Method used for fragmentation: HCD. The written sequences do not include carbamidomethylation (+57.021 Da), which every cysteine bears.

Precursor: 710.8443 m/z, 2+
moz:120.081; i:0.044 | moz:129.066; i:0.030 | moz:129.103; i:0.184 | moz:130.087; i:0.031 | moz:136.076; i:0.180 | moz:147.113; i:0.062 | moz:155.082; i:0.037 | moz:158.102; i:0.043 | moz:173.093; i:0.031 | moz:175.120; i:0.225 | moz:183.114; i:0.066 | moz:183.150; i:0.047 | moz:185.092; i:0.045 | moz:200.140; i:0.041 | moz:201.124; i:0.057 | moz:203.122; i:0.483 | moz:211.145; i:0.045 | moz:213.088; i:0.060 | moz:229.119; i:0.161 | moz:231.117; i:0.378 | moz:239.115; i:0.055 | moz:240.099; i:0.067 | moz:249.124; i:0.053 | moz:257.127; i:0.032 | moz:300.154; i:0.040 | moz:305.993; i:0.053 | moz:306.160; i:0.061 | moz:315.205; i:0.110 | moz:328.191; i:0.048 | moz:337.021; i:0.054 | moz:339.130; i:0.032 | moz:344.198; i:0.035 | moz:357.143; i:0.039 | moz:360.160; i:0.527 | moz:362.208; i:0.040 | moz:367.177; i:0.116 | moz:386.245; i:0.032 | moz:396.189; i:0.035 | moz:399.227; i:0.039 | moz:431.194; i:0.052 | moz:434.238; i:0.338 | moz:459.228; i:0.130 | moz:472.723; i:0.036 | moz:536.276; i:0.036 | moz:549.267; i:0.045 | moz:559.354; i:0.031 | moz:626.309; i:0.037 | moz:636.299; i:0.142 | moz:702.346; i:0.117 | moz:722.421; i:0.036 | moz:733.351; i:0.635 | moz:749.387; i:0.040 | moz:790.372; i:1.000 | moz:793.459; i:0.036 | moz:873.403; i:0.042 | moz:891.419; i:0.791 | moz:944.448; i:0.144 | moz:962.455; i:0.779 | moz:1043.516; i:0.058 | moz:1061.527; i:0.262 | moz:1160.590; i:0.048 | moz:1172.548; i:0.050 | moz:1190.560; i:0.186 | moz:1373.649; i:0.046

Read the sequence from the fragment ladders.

The precursor at m/z 710.8443, charge 2+, has a neutral mass of 1419.674 Da.

y series, C-terminal residue first, counted from water plus a proton (19.018):
y1 175.120: +156.102 = R
y? 434.238: +259.118 = tentatively C(+57.02) + V, or K + M, or M + Q, order unknown
y? 549.267: +115.029 = D
y? 636.299: +87.032 = S
y? 733.351: +97.052 = P
y? 790.372: +57.021 = G
y? 891.419: +101.047 = T
y? 962.455: +71.036 = A
y? 1061.527: +99.072 = V
y? 1190.560: +129.033 = E
Final y -> MH+: 230.12 = tentatively M + V, order unknown

The b-ion series, read from the N-terminus, with a start of 1.007 (one proton):
b2 231.117: +230.110 = tentatively E + T, or M + V, order unknown
b3 360.160: +129.043 = E
b4 459.228: +99.068 = V

Partial sequence: {230.110}EVATGPSD{259.118}R.

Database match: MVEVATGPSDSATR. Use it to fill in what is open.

230.110 = MV (calculated 230.109)
259.118 = SAT (calculated 259.117)
The whole peptide comes to 1419.666 Da, against 1419.674 measured.

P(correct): 0.99
Ions assigned:
155.082 int GP
173.093 int AT
175.120 y1+
185.092 int PS
201.124 int VE-CO
203.122 a2+
229.119 int VE
231.117 b2+
300.154 int EVA
328.191 int VEV
357.143 int GPSD
360.160 b3+
367.177 y7++
399.227 int VEVA
434.238 y4+
459.228 b4+
472.723 y10-H2O++
549.267 y5+
636.299 y6+
733.351 y7+
790.372 y8+
873.403 y9-H2O+
891.419 y9+
944.448 y10-H2O+
962.455 y10+
1043.516 y11-H2O+
1061.527 y11+
1172.548 y12-H2O+
1190.560 y12+